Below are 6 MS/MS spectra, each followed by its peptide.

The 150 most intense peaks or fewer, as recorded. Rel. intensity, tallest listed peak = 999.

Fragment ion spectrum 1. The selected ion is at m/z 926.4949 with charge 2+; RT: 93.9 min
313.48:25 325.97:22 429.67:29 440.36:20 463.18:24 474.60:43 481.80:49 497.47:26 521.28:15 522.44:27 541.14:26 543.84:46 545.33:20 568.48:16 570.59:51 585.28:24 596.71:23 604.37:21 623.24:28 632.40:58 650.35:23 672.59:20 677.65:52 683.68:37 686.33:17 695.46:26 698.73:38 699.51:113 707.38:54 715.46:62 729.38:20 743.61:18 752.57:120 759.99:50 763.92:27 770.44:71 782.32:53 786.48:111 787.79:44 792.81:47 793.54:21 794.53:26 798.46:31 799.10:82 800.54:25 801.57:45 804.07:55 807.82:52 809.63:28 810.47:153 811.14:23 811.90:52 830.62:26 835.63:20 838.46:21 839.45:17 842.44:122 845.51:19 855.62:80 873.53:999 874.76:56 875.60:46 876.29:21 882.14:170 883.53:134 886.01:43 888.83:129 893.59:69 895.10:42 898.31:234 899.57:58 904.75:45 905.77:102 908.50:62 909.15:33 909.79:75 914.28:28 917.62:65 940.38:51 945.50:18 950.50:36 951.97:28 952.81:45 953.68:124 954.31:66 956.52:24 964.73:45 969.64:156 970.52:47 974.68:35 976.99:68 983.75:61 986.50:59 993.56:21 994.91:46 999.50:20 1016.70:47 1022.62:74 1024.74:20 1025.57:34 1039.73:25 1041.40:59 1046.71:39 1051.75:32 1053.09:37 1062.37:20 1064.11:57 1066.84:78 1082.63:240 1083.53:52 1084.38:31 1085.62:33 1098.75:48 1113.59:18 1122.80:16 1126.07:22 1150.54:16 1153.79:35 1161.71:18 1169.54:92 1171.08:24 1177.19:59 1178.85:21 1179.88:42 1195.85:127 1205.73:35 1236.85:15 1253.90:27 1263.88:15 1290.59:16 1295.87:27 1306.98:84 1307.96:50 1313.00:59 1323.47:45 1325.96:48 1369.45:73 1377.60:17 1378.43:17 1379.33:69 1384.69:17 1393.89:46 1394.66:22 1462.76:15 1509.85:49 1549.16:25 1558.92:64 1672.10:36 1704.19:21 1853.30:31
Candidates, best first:
1. MVGGIAQIIAAQEEM[Oxidation]LR[Label:13C(6)] (0.99)
Precursor error: +3.4 ppm
Source protein: Talin-1 (Tln1, P26039)
Taxon: Mus musculus
Measured neutral mass: 1850.975 Da
Marked peaks:
mz,ion
440.36,b5-H2O
699.51,y5
752.57,b8-H2O
770.44,b8
810.47,y6-NH3
883.53,b9
898.31,y7
969.64,y8
970.52,y8 iso1
1025.57,b11
1082.63,y9
1083.53,y9 iso1
1153.79,b12
1195.85,y10
1558.92,b15

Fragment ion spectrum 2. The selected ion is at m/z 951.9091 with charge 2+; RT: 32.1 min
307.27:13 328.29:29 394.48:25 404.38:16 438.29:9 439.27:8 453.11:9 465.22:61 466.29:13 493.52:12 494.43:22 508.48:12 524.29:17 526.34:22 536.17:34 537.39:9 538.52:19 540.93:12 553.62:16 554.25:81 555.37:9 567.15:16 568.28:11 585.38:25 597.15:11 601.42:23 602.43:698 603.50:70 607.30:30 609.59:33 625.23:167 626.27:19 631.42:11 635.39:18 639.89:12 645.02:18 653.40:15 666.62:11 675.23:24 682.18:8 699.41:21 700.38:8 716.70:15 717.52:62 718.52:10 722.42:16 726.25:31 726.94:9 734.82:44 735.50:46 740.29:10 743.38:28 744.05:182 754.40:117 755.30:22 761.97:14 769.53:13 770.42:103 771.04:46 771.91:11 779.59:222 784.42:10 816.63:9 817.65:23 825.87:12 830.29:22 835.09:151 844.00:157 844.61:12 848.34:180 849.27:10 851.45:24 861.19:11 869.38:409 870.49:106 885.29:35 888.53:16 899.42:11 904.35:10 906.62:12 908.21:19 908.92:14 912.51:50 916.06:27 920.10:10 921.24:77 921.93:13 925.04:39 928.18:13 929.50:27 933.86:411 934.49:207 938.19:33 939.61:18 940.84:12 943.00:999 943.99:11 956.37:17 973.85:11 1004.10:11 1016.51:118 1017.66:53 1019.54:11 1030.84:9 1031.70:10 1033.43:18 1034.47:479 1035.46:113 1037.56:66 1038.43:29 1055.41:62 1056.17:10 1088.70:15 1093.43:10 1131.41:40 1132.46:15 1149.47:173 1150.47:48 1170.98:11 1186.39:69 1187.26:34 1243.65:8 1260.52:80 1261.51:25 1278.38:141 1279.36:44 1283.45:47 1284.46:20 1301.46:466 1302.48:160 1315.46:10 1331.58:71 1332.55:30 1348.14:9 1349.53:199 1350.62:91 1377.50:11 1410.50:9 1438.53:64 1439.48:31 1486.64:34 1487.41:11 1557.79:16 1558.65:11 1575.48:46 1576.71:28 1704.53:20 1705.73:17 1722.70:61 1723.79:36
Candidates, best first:
1. SEEAHAEDSVMDHHFR[Label:13C(6)] (0.99)
Precursor error: -1.1 ppm
Source protein: SERPINE1 mRNA-binding protein 1 (Serbp1, Q9CY58)
Taxon: Mus musculus
Measured neutral mass: 1901.804 Da
Marked peaks:
mz,ion
328.29,y2
465.22,y3
466.29,y3 iso1
526.34,a5
536.17,b5-H2O
554.25,b5
555.37,b5 iso1
602.43,y4
603.50,y4 iso1
607.30,b6-H2O
625.23,b6
626.27,b6 iso1
675.23,y11^2
699.41,y5-H2O
700.38,y5-H2O iso1
726.25,a7
744.05,y12^2
754.40,b7
755.30,b7 iso1
770.42,y13-H2O^2
779.59,y13^2
830.29,y6-H2O
835.09,y14-H2O^2
844.00,y14^2
848.34,y6
849.27,y6 iso1
869.38,b8
870.49,b8 iso1
929.50,y7-H2O
943.00,parent-H2O^2
1016.51,y8-H2O
1017.66,y8-H2O iso1
1034.47,y8
1035.46,y8 iso1
1055.41,b10
1131.41,y9-H2O
1149.47,y9
1150.47,y9 iso1
1186.39,b11
1187.26,b11 iso1
1260.52,y10-H2O
1278.38,y10
1279.36,y10 iso1
1283.45,b12-H2O
1284.46,b12-H2O iso1
1301.46,b12
1302.48,b12 iso1
1331.58,y11-H2O
1349.53,y11
1350.62,y11 iso1
1438.53,b13
1439.48,b13 iso1
1486.64,y12
1575.48,b14
1722.70,b15
1723.79,b15 iso1

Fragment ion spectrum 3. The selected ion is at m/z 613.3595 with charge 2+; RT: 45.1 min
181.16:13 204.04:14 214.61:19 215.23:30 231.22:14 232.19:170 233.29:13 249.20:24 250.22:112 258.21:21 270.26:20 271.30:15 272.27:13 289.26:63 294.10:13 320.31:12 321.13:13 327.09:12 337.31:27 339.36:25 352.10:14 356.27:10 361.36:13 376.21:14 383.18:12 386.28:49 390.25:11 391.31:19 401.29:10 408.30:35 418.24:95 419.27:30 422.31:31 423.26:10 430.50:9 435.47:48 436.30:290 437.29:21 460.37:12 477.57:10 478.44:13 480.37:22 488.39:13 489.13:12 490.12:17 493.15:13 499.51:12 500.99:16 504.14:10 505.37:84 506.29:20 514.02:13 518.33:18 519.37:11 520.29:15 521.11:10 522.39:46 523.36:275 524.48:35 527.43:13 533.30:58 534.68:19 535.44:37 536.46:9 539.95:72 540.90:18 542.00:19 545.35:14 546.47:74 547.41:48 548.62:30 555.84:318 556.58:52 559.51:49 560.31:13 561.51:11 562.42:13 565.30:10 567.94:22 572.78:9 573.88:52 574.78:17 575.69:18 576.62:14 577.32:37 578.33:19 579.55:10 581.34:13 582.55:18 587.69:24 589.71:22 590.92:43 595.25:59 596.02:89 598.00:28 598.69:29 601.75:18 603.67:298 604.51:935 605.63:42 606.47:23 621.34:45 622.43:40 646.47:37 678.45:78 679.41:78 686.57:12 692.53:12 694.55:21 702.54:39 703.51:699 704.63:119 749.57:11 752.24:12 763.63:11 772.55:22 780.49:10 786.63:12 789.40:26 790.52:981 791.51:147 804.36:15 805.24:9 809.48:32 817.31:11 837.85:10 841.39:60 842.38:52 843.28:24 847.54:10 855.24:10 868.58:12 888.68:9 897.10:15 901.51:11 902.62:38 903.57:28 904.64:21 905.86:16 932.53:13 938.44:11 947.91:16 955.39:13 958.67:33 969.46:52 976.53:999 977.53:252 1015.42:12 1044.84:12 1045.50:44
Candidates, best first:
1. DK[Label:13C(6)]WSPALQIR[Label:13C(6)] (0.99)
Precursor error: +2.2 ppm
Source protein: Ubiquitin-conjugating enzyme E2 N (Ube2n, P61089)
Taxon: Mus musculus
Measured neutral mass: 1224.704 Da
Marked peaks:
mz,ion
232.19,b2-H2O
250.22,b2
408.30,a3
418.24,b3-H2O
422.31,y3
423.26,y3 iso1
436.30,b3
437.29,b3 iso1
505.37,b4-H2O
523.36,b4
524.48,b4 iso1
535.44,y4
536.46,y4 iso1
555.84,y9^2
604.51,parent-H2O^2
703.51,y6
704.63,y6 iso1
772.55,y7-H2O
790.52,y7
791.51,y7 iso1
958.67,y8-H2O
976.53,y8
977.53,y8 iso1

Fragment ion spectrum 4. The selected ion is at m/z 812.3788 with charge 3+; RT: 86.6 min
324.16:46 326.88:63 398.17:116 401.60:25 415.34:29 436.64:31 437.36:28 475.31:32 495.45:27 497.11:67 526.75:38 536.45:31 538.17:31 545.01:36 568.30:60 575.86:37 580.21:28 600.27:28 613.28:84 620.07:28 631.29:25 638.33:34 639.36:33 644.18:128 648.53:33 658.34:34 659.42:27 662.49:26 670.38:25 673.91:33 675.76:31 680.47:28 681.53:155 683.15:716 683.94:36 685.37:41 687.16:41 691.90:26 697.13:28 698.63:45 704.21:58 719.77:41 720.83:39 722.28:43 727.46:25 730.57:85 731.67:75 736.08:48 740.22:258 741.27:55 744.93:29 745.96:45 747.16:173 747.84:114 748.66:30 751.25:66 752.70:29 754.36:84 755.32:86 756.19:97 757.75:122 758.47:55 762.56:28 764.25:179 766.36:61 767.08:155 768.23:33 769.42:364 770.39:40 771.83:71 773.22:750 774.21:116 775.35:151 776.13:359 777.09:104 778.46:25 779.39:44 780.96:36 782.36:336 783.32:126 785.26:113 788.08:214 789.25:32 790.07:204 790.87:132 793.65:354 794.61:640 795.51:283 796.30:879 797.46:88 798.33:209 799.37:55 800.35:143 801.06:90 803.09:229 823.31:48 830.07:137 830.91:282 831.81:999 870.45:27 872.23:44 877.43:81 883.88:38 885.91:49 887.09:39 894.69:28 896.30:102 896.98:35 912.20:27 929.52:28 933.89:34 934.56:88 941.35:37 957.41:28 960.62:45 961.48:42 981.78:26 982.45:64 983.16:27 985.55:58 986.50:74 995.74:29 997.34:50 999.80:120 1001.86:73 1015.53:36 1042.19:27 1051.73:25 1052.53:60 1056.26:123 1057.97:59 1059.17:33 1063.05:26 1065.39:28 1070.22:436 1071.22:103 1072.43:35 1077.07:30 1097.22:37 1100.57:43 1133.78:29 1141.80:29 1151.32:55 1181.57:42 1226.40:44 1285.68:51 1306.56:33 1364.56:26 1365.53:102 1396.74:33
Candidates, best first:
1. IESDAQEPAEPEDDLDIMLGNK[Label:13C(6)] (0.99)
Precursor error: -0.3 ppm
Source protein: Eukaryotic translation initiation factor 2 subunit 2 (Eif2s2, Q99L45)
Taxon: Mus musculus
Measured neutral mass: 2434.115 Da
Marked peaks:
mz,ion
324.16,y3
568.30,y5
644.18,b6
681.53,y6
683.15,y12^2
747.84,y13^2
756.19,b7-NH3
764.25,b14^2
773.22,b7
774.21,b7 iso1
796.30,y7
797.46,y7 iso1
831.81,y15^2
896.30,y16^2
934.56,b17^2
941.35,b9
999.80,b18^2
1056.26,b19^2
1070.22,b10
1071.22,b10 iso1
1365.53,y12

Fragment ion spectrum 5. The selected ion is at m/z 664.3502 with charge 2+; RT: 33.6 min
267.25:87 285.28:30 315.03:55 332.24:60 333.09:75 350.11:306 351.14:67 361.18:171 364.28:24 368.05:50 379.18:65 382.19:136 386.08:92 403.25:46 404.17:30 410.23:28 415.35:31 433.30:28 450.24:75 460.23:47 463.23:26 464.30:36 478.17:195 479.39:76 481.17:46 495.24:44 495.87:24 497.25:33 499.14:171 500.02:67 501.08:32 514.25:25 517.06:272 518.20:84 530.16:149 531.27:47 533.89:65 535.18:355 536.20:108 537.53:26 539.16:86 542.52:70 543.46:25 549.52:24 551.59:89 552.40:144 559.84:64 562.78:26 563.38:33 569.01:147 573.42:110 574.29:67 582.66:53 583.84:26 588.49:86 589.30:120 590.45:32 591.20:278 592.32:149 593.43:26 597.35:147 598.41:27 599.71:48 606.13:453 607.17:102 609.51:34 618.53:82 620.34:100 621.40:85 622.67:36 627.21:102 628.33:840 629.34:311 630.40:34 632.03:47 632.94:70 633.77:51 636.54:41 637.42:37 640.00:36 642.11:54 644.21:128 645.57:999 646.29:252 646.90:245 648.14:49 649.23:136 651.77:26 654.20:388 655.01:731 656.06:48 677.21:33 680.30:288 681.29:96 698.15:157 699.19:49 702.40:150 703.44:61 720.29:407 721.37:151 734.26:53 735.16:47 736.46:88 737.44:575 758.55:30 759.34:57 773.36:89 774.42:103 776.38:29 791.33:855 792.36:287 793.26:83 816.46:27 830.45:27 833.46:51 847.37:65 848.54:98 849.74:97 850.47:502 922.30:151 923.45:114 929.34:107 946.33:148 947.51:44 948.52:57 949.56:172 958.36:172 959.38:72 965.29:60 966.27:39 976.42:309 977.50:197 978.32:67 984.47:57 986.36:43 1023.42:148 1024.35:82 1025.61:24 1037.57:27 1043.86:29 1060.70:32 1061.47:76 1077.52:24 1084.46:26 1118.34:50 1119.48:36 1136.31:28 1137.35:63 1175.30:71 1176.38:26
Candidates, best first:
1. YSQVLANGLDNK[Label:13C(6)] (0.99)
Precursor error: -1.3 ppm
Measured neutral mass: 1326.686 Da
Marked peaks:
mz,ion
267.25,y2
361.18,b3-H2O
379.18,b3
382.19,y3
450.24,a4
460.23,b4-H2O
478.17,b4
495.24,y4
552.40,y5
563.38,a5
573.42,b5-H2O
591.20,b5
655.01,parent-H2O^2
737.44,y7
759.34,b7-NH3
776.38,b7
816.46,b8-NH3
850.47,y8
946.33,b9
947.51,b9 iso1
949.56,y9
1061.47,b10
1077.52,y10

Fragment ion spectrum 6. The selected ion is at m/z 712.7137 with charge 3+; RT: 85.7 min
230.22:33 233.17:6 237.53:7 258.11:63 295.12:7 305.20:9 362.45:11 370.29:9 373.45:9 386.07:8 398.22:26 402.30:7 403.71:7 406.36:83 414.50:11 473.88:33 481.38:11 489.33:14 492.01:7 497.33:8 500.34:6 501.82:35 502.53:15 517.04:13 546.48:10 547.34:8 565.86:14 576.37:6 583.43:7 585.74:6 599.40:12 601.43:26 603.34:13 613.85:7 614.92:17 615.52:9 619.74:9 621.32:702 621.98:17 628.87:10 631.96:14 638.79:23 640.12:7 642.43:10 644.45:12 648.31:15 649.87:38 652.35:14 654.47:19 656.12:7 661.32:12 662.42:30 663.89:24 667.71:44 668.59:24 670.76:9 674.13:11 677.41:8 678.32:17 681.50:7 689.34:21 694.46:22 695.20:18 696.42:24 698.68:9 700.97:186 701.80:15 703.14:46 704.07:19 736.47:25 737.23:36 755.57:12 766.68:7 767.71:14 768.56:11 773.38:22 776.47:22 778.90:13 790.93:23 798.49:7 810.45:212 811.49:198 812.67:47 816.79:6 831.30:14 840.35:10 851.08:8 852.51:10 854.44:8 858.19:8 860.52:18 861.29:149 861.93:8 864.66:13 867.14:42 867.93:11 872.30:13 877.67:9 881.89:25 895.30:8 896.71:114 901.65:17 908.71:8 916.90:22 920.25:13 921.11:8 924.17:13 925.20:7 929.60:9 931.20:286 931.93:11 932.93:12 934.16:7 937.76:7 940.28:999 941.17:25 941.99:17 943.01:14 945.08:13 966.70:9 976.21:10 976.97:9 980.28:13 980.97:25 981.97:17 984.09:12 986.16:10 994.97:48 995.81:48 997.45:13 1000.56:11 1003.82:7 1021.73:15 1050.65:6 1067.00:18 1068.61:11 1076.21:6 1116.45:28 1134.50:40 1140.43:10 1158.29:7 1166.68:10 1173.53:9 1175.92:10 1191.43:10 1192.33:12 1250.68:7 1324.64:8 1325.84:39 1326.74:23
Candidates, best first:
1. AWSATFDELIGK[Label:13C(6)]PIGEFSR[Label:13C(6)] (0.99)
Precursor error: +4.8 ppm
Source protein: High affinity cationic amino acid transporter 1 (Slc7a1, Q09143)
Taxon: Mus musculus
Measured neutral mass: 2135.119 Da
Marked peaks:
mz,ion
230.22,a2
258.11,b2
406.36,y7^2
501.82,y9^2
601.43,y5
621.32,y17-H2O^3
696.42,y6-H2O
737.23,y13^2
810.45,y14^2
861.29,y15^2 or b16^2
896.71,y16^2
931.20,y17-H2O^2
940.28,y17^2
1134.50,b10
1325.84,b12
1326.74,b12 iso1

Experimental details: Origin (species): Mus musculus. The study asks which proteins are induced by TGFβ in the mouse pituitary cell line TtT/GF, which has folliculostellate and pericyte-like properties. SILAC was used: vehicle-treated cells in light medium were mixed with heavy-labelled cells treated with TGFβ or with the TGFβ receptor I inhibitor SB431542, in three experiments, with fractionated samples measured twice. Proteins were cut into peptides with trypsin. The experiment used LTQ Orbitrap as its mass spectrometer. Low-resolution MS/MS; allow 0.5 m/z on fragment masses.